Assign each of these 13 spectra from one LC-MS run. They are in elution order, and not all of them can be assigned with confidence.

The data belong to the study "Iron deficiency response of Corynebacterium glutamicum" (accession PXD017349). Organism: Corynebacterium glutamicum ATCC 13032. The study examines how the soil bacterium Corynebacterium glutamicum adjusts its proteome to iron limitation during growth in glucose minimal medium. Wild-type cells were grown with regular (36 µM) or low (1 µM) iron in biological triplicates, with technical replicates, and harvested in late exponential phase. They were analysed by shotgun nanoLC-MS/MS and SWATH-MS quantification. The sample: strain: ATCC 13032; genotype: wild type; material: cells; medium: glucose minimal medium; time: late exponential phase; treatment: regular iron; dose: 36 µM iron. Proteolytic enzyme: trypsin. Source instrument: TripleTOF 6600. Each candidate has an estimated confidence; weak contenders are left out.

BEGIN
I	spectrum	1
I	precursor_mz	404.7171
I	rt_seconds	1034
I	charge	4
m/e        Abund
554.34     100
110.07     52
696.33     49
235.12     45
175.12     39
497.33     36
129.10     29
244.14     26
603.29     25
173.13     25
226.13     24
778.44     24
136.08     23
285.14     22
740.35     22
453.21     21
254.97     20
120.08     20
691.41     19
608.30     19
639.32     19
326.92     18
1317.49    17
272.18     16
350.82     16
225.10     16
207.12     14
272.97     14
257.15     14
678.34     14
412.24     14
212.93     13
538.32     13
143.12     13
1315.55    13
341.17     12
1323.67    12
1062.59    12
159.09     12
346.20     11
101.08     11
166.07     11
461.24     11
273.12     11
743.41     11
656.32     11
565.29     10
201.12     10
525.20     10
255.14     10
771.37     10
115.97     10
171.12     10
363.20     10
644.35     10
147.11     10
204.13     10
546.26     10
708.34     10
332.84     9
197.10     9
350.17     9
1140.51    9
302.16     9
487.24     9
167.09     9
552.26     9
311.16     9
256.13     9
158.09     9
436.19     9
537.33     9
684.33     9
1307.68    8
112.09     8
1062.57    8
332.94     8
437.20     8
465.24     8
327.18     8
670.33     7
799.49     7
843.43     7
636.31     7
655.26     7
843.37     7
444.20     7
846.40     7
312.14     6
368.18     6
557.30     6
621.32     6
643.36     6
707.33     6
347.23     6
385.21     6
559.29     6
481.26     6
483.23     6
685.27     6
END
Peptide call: APHFTGGGISHGPKPR
Conf.: fairly high
Precursor mass error: +0.9 ppm
Bonds covered: 7 of 15
Organism: Corynebacterium glutamicum
Peaks accounted for:
ion	m/z
imm. H	110.07
imm. F	120.08
y1	175.12
y2	272.18
y6(2+)	346.20
b15(3+)	481.26
y4	497.33
y5-17	537.33
y5	554.34
y6	691.41
b8-18	707.33
y7	778.44
y11	1062.59

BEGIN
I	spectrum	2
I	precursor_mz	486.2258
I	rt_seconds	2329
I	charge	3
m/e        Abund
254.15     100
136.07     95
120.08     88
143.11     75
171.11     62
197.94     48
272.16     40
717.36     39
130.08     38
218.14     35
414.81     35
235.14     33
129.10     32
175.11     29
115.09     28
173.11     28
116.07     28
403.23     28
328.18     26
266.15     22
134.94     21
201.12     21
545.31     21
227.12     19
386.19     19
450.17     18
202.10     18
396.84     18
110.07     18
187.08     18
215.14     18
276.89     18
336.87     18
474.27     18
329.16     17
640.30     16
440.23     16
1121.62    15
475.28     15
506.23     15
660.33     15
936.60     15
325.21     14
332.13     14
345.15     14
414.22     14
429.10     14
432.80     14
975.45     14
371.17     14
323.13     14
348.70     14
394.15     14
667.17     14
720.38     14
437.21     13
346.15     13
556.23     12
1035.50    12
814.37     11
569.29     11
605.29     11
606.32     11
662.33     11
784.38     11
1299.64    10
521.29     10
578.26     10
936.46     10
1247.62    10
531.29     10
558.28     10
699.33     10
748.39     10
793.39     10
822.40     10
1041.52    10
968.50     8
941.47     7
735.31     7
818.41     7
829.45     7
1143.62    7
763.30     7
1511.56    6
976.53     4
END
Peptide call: GADSFYVGDAAGQAK
Conf.: fairly high
Precursor mass error: -5.1 ppm
Bonds covered: 5 of 14
Organism: Corynebacterium glutamicum
Peaks accounted for:
ion	m/z
imm. F	120.08
y1-18	129.10
imm. Y	136.07
y4	403.23
y5	474.27
y6	545.31
y7	660.33
y8-18	699.33
y8	717.36

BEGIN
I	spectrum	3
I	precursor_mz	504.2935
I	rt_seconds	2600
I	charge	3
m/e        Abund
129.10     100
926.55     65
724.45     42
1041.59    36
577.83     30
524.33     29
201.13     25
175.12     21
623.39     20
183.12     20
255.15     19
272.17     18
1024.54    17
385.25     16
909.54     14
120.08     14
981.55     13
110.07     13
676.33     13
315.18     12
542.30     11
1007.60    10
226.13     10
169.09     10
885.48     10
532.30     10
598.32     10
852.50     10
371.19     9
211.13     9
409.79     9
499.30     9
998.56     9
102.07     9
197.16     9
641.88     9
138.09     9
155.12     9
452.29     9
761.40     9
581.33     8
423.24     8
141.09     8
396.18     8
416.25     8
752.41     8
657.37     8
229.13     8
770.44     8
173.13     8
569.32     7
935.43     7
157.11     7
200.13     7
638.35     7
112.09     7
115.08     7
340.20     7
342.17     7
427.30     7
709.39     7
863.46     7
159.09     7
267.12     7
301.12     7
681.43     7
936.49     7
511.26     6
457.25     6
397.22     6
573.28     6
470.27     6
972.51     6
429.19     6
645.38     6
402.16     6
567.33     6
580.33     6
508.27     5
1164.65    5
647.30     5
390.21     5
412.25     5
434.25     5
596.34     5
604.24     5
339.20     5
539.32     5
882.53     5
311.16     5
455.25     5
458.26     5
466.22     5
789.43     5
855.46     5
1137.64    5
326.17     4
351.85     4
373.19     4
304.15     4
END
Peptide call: SLRSVIVIDAGQPR
Conf.: fairly high
Precursor mass error: -2.7 ppm
Bonds covered: 6 of 13
Organism: Corynebacterium glutamicum
Peaks accounted for:
ion	m/z
imm. R-17	112.09
a2	173.13
y1	175.12
b2-18	183.12
b2	201.13
y4(2+)	229.13
y2	272.17
b3-17	340.20
y4	457.25
y5-17	511.26
y11-17(2+)	569.32
y11(2+)	577.83
y8	855.46
y11-17	1137.64

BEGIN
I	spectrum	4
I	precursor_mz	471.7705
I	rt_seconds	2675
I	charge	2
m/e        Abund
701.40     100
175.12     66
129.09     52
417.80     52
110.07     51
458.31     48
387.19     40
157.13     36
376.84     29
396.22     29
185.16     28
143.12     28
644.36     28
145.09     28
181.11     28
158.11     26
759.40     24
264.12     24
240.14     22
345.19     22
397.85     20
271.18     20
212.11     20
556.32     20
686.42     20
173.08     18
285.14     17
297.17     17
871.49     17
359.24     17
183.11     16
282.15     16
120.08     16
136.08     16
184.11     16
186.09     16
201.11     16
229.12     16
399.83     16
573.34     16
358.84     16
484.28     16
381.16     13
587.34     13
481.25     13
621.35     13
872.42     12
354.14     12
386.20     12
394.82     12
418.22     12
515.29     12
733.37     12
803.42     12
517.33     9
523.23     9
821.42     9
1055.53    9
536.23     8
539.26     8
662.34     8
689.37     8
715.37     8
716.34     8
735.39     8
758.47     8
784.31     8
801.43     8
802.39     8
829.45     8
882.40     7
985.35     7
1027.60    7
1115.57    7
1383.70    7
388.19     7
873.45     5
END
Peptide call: AGIGADGILR
Conf.: high
Precursor mass error: -3.2 ppm
Bonds covered: 6 of 9
Organism: Corynebacterium glutamicum
Peaks accounted for:
ion	m/z
y1	175.12
y2-17	271.18
y4	458.31
y5-17	556.32
y5	573.34
y6	644.36
y7	701.40
y9	871.49

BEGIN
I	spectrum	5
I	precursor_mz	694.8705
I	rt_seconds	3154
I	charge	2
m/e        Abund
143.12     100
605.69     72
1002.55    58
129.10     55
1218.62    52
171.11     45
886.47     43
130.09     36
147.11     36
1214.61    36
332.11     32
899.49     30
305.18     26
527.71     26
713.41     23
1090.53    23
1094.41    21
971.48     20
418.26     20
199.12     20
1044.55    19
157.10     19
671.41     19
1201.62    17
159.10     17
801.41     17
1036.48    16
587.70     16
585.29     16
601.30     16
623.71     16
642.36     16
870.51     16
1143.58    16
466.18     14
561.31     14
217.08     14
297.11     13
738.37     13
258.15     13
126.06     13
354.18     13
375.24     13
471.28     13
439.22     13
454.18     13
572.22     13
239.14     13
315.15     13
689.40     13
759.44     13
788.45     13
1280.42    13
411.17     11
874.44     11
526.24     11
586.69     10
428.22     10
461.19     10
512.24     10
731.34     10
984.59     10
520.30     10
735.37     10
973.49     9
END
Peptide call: GLSEDVVRDISAK
Conf.: high
Precursor mass error: -3.1 ppm
Bonds covered: 8 of 12
Organism: Corynebacterium glutamicum
Peaks accounted for:
ion	m/z
y1-18	129.10
y1-17	130.09
a2	143.12
y1	147.11
b2	171.11
b3	258.15
y3	305.18
y4	418.26
y11-17(2+)	601.30
y6	689.40
y7	788.45
y8-17	870.51
b9	971.48
y9	1002.55
y11-17	1201.62
y11	1218.62

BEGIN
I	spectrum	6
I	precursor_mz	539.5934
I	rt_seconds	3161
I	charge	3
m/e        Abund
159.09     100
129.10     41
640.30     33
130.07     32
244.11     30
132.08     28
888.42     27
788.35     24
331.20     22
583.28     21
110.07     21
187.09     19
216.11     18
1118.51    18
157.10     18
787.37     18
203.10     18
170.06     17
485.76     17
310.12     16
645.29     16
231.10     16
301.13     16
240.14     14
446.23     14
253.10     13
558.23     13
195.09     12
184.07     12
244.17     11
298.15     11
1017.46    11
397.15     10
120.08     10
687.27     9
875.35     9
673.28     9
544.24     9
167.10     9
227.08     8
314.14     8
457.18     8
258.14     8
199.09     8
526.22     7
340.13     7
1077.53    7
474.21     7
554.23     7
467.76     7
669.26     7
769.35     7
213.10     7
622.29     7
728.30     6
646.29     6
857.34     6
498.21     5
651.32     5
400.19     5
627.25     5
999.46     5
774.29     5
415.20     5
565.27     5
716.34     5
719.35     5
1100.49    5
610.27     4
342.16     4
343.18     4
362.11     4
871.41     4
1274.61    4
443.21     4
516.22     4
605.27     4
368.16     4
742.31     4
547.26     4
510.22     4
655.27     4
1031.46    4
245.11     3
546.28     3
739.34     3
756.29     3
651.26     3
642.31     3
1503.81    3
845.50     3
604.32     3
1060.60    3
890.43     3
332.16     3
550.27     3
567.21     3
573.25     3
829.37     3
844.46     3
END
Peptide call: VGWGVTETFGHDSPK
Conf.: high
Precursor mass error: -2.9 ppm
Bonds covered: 12 of 14
Organism: Corynebacterium glutamicum
Peaks accounted for:
ion	m/z
imm. H	110.07
imm. F	120.08
a2	129.10
b2	157.10
imm. W	159.09
GVT-18 internal	240.14
y2	244.17
GVT internal	258.14
GWG internal	301.13
GHD internal	310.12
y3	331.20
FGH internal	342.16
b3	343.18
b4	400.19
TFGH internal	443.21
y4	446.23
FGHD internal	457.18
y5-18	565.27
y5	583.28
y6-18	622.29
y6	640.30
y7-18	769.35
y7	787.37
y8-17	871.41
y8	888.42
y9-18	999.46
y9	1017.46
y10-18	1100.49
y10	1118.51
y12	1274.61

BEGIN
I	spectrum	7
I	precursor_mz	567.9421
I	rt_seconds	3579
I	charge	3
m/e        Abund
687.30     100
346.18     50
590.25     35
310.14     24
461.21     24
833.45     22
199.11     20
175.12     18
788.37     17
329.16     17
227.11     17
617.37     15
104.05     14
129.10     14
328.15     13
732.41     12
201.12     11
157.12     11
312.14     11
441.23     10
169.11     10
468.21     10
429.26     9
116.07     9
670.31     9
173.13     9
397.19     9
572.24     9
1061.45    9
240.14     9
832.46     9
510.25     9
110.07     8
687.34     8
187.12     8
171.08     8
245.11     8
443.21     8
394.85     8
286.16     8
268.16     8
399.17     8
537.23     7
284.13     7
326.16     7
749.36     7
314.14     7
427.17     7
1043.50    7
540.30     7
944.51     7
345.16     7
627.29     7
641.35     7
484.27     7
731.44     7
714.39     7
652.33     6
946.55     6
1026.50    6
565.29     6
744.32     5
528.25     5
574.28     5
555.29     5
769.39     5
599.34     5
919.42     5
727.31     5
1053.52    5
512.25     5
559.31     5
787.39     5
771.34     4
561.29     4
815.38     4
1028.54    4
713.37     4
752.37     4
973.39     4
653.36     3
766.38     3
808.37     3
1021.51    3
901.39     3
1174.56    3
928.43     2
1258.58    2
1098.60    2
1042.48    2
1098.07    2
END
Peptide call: LSPETLAAMTPEDNGR
Conf.: fairly high
Precursor mass error: +0.3 ppm
Bonds covered: 7 of 15
Organism: Corynebacterium glutamicum
Peaks accounted for:
ion	m/z
imm. M	104.05
a2	173.13
y1	175.12
SPE internal	314.14
PET internal	328.15
y3-17	329.16
y3	346.18
PETL internal	441.23
y4	461.21
b5-18	510.25
y5-18	572.24
y5	590.25
b6	641.35
y6	687.30
y7-17	771.34
y8-18	901.39
y9-17	973.39
y10	1061.45
y11	1174.56
y12-17	1258.58

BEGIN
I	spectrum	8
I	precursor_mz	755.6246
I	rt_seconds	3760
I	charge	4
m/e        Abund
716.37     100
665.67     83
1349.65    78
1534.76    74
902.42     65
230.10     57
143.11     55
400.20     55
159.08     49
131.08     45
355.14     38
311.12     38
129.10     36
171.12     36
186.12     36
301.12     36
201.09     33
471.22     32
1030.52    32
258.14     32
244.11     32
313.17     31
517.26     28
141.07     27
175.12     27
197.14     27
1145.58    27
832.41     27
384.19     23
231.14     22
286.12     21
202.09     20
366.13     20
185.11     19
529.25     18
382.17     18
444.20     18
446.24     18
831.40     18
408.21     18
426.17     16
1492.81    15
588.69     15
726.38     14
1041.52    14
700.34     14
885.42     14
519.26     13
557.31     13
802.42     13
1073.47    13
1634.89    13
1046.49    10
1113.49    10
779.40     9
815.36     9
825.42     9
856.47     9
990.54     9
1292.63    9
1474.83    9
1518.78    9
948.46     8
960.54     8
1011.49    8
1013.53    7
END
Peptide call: SAVADGSSAAVAVDNAVGKGFDKADAQAAAER
Conf.: fairly high
Precursor mass error: +1.7 ppm
Bonds covered: 10 of 31
Organism: Corynebacterium glutamicum
Peaks accounted for:
ion	m/z
a2	131.08
b2-18	141.07
y1	175.12
b5	444.20
y4	446.24
y7	716.37
y8	831.40
y9-17	885.42
y9	902.42
y10	1030.52
y12	1292.63
y13	1349.65
y15	1534.76

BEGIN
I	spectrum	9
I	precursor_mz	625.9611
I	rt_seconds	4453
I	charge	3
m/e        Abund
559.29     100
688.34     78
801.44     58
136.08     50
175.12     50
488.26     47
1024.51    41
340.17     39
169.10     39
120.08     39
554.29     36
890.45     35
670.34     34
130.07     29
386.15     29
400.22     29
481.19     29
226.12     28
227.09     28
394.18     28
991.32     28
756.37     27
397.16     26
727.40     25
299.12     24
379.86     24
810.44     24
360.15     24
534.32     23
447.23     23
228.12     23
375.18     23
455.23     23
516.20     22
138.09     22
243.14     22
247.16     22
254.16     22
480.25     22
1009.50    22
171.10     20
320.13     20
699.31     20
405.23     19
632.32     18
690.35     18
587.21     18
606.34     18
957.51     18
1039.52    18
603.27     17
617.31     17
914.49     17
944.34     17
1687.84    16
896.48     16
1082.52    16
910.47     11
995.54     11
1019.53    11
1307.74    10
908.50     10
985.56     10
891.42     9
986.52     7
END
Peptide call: LGTEEDMDALLEAANQR
Conf.: fairly high
Precursor mass error: -3.5 ppm
Bonds covered: 6 of 16
Organism: Corynebacterium glutamicum
Peaks accounted for:
ion	m/z
y1	175.12
y4	488.26
y5	559.29
y6-18	670.34
y6	688.34
y8-18	896.48
y8	914.49
y9	985.56

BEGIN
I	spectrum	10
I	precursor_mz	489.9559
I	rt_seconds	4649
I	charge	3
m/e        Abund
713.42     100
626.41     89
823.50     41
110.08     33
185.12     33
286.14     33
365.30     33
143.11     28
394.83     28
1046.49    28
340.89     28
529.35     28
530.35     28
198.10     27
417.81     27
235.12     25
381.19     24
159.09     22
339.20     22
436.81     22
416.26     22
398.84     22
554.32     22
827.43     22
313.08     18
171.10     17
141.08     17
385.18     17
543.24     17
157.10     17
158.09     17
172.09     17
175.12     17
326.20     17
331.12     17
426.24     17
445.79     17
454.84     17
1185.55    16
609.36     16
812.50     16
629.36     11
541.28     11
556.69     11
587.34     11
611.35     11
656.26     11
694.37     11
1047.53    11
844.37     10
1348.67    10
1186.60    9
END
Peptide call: TGVIDGIVSPLQLR
Conf.: fairly high
Precursor mass error: +0.1 ppm
Bonds covered: 6 of 13
Organism: Corynebacterium glutamicum
Peaks accounted for:
ion	m/z
y1-17	158.09
y1	175.12
PLQ internal	339.20
y3	416.26
SPLQ internal	426.24
y4	529.35
y5	626.41
y6	713.42
y7	812.50

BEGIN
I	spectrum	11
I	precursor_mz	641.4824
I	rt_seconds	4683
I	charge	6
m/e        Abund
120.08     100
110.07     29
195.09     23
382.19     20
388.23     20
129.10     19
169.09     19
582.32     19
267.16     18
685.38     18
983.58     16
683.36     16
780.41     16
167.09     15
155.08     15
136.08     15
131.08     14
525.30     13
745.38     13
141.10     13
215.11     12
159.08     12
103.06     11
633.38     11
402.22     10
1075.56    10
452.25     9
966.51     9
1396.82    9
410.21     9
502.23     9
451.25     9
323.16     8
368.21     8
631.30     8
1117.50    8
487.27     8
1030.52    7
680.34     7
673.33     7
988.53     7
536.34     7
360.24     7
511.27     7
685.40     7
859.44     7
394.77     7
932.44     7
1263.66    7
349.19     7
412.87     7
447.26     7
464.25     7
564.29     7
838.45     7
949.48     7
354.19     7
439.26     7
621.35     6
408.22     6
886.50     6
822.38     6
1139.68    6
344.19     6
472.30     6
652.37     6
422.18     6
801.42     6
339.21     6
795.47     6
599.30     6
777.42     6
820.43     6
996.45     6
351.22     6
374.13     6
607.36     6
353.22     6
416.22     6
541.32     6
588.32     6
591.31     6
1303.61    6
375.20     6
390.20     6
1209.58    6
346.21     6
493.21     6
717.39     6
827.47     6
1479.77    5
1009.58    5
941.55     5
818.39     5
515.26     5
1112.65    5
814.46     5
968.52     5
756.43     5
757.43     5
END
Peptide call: FFSAGGHKLPDHVEDEIERVMDSLPAEGPTGHGVGR
Conf.: low
Peaks accounted for:
ion	m/z
imm. H	110.07
imm. F	120.08
y2-17	215.11
y8-17(2+)	382.19
y4	388.23
y9-18(2+)	410.21
b9-18(2+)	464.25
y6	582.32
y7	683.36
y8	780.41
b18-17(2+)	996.45
y20-18(2+)	1030.52

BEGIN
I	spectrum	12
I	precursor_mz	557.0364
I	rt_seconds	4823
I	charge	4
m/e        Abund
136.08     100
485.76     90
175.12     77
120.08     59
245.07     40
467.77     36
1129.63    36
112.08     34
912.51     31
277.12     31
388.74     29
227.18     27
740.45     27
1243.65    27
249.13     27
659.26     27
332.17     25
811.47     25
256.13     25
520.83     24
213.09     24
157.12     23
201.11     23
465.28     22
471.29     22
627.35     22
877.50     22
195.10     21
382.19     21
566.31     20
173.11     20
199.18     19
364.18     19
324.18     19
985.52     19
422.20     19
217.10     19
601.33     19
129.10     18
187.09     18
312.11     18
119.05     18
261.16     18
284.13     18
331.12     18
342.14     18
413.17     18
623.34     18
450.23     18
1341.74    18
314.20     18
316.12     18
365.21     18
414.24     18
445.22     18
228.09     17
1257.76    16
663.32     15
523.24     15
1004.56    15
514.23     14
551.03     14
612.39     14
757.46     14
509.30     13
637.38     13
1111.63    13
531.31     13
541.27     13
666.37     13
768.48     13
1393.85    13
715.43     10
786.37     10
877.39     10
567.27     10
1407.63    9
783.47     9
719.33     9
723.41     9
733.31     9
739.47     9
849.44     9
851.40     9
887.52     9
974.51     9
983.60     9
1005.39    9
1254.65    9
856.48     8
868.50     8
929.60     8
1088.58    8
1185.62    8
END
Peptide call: ILFEMSYPDEATALEALRR
Conf.: fairly high
Precursor mass error: -1.5 ppm
Bonds covered: 5 of 18
Organism: Corynebacterium glutamicum
Peaks accounted for:
ion	m/z
imm. F	120.08
imm. Y	136.08
a2	199.18
b2	227.18
PDEA internal	413.17
y8(2+)	465.28
y5-17	627.35
y6-17	740.45
y6	757.46
y7-17	811.47
y8-17	912.51
y10-18	1111.63
y10	1129.63
y12	1341.74

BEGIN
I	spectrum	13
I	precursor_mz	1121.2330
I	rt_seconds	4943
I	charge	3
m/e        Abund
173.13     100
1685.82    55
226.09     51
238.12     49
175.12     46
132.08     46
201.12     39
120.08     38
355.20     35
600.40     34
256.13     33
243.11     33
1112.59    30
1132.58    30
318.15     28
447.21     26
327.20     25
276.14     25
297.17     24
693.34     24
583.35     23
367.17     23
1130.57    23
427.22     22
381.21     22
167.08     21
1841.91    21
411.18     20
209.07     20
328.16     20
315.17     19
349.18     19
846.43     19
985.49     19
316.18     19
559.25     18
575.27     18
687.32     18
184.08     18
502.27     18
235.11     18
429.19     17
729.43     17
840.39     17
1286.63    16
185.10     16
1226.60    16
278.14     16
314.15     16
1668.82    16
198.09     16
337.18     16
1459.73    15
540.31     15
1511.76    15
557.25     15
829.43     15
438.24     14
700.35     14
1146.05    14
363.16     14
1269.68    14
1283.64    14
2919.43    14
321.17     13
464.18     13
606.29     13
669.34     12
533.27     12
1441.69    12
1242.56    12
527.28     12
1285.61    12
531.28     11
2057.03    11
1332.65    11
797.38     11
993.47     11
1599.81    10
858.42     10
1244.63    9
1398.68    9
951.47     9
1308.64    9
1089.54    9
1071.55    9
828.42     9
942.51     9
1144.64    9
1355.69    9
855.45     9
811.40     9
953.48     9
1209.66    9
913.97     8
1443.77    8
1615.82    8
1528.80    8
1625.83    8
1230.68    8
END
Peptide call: SINQPSAVFQSFTIPESLEHFSGEEGVLRR
Conf.: fairly high
Precursor mass error: +1.0 ppm
Bonds covered: 10 of 29
Organism: Corynebacterium glutamicum
Peaks accounted for:
ion	m/z
imm. F	120.08
a2	173.13
y1	175.12
b2	201.12
PSA-18 internal	238.12
PSA internal	256.13
b3	315.17
PSAV internal	355.20
FQS internal	363.16
PSAVF internal	502.27
y5	600.40
y6	729.43
y9-17	985.49
y10-17	1132.58
y23(2+)	1332.65
y12-17	1398.68
y13-17	1511.76
y13	1528.80
b15-18	1599.81
y14	1615.82
y16	1841.91
y26	2919.43